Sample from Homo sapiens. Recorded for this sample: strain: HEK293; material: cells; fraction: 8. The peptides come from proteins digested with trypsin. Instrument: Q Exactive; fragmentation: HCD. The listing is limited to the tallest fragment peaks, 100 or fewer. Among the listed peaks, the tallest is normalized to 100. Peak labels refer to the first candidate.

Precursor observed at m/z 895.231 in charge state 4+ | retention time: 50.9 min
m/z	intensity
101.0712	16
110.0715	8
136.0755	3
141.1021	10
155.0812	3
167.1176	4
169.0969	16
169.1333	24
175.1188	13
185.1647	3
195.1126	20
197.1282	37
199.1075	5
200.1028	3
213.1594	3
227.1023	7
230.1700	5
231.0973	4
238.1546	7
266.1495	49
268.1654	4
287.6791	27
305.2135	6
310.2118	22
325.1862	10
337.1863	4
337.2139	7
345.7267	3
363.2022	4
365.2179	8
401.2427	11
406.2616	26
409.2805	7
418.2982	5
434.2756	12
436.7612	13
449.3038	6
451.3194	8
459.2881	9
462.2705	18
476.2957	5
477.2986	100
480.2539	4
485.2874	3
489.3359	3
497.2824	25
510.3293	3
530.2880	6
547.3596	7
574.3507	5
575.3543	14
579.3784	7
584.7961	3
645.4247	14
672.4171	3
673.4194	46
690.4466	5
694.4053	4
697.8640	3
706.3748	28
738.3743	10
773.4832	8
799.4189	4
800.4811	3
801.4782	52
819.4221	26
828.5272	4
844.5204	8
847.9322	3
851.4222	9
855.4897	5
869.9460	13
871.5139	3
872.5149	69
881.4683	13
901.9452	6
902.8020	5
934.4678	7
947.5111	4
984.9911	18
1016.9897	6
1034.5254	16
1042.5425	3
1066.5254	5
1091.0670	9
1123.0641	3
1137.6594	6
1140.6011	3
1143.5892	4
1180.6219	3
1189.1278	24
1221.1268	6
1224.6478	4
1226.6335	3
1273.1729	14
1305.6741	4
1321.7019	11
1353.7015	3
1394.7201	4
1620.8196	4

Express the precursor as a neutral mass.
Using (m/z − 1.00728) × 4, the mass is 3576.895 Da.

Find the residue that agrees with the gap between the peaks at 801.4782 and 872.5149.
The distance between the peaks is 71.0367, which fits the residue mass of alanine (A), 71.0371.

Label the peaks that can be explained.
y1 175.1188
y5 497.2824
y10^2 530.2880
y14^2 738.3743
y16^2 851.4222
y17^2 901.9452
y19^2 1016.9897
y20^2 1066.5254
y21^2 1123.0641
y23^2 1221.1268
y26^2 1353.7015
y26^3 902.8020
b1 406.2616
b2 477.2986
b3 574.3507
b4 673.4194
b5 801.4782
b6 872.5149
b9 1137.6594
y5-17 480.2539
y7-17 799.4189
y10-17 1042.5425
y11-17 1143.5892
y14-64^2 706.3748
y16-64^2 819.4221
y17-64^2 869.9460
y19-64^2 984.9911
y20-64^2 1034.5254
y21-64^2 1091.0670
y23-64^2 1189.1278
y26-64^2 1321.7019
b2-18 459.2881
b6-17 855.4897
a2 449.3038
a4 645.4247
a5 773.4832
a6 844.5204
int. APP 266.1495
int. APV 268.1654
int. PVI 310.2118
int. PVQ 325.1862
int. APPA 337.1863
int. PPAP 363.2022
int. PAPV 365.2179
int. PVIV 409.2805
int. PPAPV 462.2705
int. PVIVT 510.3293
int. PPAPVI 575.3543
immonium Q 101.0712
immonium Y 136.0755
cleaved tag 305.2135

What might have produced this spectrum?
(tmtpro)-TAPVQAPPAPVIVTETPEPAM(ox)TSGVYRPPGAR [99%]

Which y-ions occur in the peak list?
y1, y5, y10, y14, y16, y17, y19, y20, y21, y23 and y26.

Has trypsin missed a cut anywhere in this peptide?
No site was missed.

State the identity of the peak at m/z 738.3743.
At m/z 738.3743 the ion is y14^2, which denotes the last 14 residues (PAMTSGVYRPPGAR), charge 2+.